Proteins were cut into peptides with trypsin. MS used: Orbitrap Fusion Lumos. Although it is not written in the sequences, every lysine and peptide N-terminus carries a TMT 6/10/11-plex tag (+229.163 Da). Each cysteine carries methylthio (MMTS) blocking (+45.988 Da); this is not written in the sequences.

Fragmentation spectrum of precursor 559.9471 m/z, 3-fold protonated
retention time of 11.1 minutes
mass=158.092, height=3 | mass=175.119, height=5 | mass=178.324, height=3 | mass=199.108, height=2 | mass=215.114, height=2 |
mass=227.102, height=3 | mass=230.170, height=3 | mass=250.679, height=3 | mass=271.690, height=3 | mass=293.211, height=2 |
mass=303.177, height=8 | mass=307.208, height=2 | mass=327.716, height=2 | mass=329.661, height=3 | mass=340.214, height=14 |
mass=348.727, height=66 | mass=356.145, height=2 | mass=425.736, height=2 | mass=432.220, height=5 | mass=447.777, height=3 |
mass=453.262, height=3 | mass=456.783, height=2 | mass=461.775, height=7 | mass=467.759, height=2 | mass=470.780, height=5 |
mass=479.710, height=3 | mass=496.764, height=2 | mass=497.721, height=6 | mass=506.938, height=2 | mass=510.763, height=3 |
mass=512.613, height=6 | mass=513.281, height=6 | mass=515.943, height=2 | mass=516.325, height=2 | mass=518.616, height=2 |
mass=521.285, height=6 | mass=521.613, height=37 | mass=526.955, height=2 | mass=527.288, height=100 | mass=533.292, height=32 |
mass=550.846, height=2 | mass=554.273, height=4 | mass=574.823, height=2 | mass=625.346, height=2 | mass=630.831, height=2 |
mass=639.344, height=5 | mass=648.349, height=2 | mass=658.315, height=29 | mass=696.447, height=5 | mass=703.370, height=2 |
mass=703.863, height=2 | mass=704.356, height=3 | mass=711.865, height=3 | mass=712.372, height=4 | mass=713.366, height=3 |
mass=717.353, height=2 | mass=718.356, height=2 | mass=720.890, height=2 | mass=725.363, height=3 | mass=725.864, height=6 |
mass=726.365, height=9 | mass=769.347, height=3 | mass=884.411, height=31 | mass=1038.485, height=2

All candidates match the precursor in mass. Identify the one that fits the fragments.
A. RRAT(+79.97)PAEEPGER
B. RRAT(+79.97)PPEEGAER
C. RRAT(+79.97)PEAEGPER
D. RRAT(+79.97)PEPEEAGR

D fits best. Match counts for b and y ions: 4 for A, 5 for B, 7 for C and 9 for D.

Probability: 99%
Matched peaks:
158.092 → y1-NH3
175.119 → y1
199.108 → internal-PE-CO
215.114 → y2-NH3
227.102 → internal-PE
230.170 → tag ion
271.690 → b2++
303.177 → y3
307.208 → b3++
329.661 → y6++
348.727 → b4-H3PO4++
356.145 → internal-EPE
432.220 → y4
461.775 → b6-H3PO4++
510.763 → b6++
527.288 → parent-H3PO4+++
554.273 → parent-NH3+++
574.823 → b8-H3PO4++
639.344 → b9-H3PO4++
658.315 → y6
696.447 → b4-H3PO4
703.370 → b11-H3PO4++
769.347 → y7-H2O
884.411 → y8
1038.485 → y10-H3PO4